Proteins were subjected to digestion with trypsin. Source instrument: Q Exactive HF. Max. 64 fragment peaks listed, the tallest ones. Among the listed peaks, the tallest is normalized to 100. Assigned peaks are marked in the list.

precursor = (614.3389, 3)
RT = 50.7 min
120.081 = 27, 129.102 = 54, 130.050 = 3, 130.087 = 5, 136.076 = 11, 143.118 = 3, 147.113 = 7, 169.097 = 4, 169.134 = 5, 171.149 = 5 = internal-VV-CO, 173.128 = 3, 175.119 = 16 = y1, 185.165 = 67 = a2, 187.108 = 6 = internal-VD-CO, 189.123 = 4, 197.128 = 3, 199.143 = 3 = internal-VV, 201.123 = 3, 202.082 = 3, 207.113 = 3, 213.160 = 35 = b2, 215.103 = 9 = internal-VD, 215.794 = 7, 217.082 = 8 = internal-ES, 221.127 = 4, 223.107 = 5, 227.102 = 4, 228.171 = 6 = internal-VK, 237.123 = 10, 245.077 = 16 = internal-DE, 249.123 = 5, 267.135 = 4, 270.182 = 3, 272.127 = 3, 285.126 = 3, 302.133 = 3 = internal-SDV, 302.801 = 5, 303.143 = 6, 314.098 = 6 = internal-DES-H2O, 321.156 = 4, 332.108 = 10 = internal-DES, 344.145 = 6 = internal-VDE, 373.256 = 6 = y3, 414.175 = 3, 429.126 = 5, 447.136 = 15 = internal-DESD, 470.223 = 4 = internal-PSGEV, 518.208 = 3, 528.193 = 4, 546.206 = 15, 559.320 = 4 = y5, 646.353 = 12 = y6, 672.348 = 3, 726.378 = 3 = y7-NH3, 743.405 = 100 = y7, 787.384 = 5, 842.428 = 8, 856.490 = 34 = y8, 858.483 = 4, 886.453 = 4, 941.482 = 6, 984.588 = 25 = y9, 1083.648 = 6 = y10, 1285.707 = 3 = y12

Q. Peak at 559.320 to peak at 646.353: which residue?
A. The observed gap, 87.033, agrees with the residue mass of serine (S), 87.032.

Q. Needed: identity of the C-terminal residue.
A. The residue is arginine (R).

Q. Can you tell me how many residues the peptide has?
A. A total of 17 residues.

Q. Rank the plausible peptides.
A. VLVDESDVKLPSGEVVR
Confidence: 99%
Other candidates: n/a

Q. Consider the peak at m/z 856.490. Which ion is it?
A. The signal at m/z 856.490 corresponds to y8, namely the last 8 residues (LPSGEVVR), charge 1+.